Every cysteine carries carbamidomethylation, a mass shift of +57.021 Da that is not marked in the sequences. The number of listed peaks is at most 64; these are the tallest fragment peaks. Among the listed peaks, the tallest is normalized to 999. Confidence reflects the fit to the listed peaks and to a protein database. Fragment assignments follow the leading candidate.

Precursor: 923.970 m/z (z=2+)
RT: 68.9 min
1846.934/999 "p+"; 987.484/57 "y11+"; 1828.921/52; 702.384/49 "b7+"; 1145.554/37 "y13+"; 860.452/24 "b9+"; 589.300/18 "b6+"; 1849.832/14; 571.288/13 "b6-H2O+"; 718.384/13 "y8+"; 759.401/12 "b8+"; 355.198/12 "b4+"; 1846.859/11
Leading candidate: SPGISFIGTPGDGGTGLSAR
Posterior probability: 0.90
Other contenders: nothing close
Modifications: none | Intensity explained: 94% | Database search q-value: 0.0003

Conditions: Cleavage enzyme: trypsin. Note that the instrument was timsTOF HT.